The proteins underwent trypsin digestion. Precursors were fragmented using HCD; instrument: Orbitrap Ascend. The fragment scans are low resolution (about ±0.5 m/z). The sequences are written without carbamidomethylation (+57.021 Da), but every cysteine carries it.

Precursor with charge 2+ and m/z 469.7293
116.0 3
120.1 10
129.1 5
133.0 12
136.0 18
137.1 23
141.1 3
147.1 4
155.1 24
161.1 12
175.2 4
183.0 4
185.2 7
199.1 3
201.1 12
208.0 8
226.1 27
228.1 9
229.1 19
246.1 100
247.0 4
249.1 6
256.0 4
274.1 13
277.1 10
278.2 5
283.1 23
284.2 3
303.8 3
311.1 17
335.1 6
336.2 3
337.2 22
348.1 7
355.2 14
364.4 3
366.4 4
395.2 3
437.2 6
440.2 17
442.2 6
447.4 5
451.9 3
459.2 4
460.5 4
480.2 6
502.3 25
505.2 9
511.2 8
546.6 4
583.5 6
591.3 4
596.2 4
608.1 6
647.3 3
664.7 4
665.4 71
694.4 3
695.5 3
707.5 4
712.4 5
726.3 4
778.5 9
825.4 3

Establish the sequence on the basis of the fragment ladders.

The precursor has m/z 469.7293 and charge 2+, which gives a neutral mass of 937.444 Da.

In the y series, reading runs from the C-terminus and begins at water plus a proton (19.018):
y? 155.1: +136.1 = residues not identified by this step
y? 226.1: +71.0 = A
y? 355.2: +129.1 = E
y? 502.3: +147.1 = F
y? 665.4: +163.1 = Y
y? 778.5: +113.1 = L/I
Last y ion to MH+: 160.0 = C(+57.02)

b ladder, read from the N-terminal end, beginning with a proton (1.007):
b2 274.1: +273.1 = perhaps C(+57.02) + L/I, or S + W (order unknown)
b3 437.2: +163.1 = Y

So far the sequence reads CLYFEA{136.1}, with masses in place of the unread parts. Any L could be I.

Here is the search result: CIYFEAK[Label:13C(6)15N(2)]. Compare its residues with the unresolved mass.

136.1 Da is K[Label:13C(6)15N(2)], whose residues add up to 136.109.
Total: 937.446 Da calculated, 937.444 Da from the precursor.

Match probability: 99%
Interpreted peaks:
- y1, 155.1
- y2, 226.1
- y3, 355.2
- y4, 502.3
- y5, 665.4
- y6, 778.5
- b2, 274.1
- b3, 437.2
- y1-H2O, 137.1
- y3-H2O, 337.2
- y5-H2O, 647.3
- b2-H2O, 256.0
- a1, 133.0
- a2, 246.1
- immonium F, 120.1
- immonium Y, 136.0